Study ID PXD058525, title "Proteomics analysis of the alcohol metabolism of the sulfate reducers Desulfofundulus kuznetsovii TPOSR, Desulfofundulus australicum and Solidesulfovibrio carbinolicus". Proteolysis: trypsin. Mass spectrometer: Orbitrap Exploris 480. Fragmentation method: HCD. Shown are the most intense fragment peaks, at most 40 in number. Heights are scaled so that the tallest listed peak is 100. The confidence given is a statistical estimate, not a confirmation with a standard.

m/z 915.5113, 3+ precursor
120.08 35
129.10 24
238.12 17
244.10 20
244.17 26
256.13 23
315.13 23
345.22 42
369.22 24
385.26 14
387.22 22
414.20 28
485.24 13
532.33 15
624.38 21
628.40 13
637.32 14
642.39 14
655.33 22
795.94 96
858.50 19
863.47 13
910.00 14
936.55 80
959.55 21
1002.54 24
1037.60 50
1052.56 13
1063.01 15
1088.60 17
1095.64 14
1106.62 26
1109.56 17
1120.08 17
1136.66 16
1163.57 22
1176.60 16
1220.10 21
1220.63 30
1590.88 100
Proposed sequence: ATTILAAVADGAVPEDLVTPGHIFPLR 0.90
Modified residues: none
Error: +7.7 ppm
Bond coverage: 9 of 26
From protein: Riboflavin biosynthesis protein RibBA (ribBA, A0A4P6HU99)
Residues: 105-131
Observed mass: 2743.512 Da
Order not fixed by the main ion series: A1-I4, L5-A7, A9-V13, P14-L17, P20-I23, P25-R27
Peak assignments: Imm-F at 120.08; ADG internal at 244.10; b3-H2O at 256.13; ADGA internal at 315.13; b4-H2O at 369.22; y3 at 385.26; b4 at 387.22; y4 at 532.33; b7-H2O at 624.38; b7 at 642.39; y14^2+ at 795.94; y8 at 936.55; y19^2+ at 1002.54; y9 at 1037.60; y10 at 1136.66; y14 at 1590.88